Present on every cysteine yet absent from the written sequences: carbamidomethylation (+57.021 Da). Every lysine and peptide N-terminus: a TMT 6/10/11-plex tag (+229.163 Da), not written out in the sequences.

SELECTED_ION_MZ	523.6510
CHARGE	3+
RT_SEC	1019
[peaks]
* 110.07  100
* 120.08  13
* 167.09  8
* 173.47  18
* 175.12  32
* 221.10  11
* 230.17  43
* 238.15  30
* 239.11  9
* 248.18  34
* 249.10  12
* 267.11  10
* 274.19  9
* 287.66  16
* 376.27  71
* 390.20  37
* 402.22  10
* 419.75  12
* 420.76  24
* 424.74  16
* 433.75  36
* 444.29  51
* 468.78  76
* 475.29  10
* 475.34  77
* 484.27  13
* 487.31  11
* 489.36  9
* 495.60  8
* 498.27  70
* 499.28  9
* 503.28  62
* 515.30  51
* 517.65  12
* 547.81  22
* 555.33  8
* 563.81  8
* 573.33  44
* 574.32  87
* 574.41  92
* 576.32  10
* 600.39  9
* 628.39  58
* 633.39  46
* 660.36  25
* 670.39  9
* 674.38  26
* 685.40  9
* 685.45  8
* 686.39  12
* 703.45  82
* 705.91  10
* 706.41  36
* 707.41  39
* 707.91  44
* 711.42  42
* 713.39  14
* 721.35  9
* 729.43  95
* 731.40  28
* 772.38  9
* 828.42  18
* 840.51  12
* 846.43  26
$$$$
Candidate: N[+0.9840]GLITHEVVK (very high)
PTMs: deamidation on N1
Monoisotopic mass: 1567.9339 Da
Mass error: -1.8 ppm
Source protein: Uncharacterized protein (CTHT_0049630, G0SBB5)
Residues: 367-376
Measured neutral mass: 1567.931 Da
Residues the ladder does not order: N1-G2
Ion assignments: {"110.07": "H immonium", "221.10": "internal TH-H2O", "230.17": "cleaved tag", "239.11": "internal TH", "249.10": "internal HE-H2O", "267.11": "internal HE", "376.27": "y1+", "402.22": "b2+", "420.76": "y5++", "424.74": "b6-H2O++", "433.75": "b6++", "475.34": "y2+", "487.31": "a3+", "498.27": "b7++", "515.30": "b3+", "517.65": "precursor-H2O+++", "547.81": "b8++", "574.41": "y3+", "600.39": "a4+", "628.39": "b4+", "685.45": "y4-H2O+", "703.45": "y4+", "711.42": "b5-H2O+", "729.43": "b5+", "840.51": "y5+"}

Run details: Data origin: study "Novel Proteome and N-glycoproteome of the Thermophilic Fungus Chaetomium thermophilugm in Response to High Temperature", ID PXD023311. The material is from Thermochaetoides thermophila. Recorded for this sample: strain: CGMCC 3.17990; material: mycelium; medium: CCM medium; time: 3 days growth; temperature: 30, 50 and 55 °C mixed in one TMT set; fraction: 16. Proteolysis: trypsin. Precursors were fragmented using HCD; instrument: Q Exactive Plus.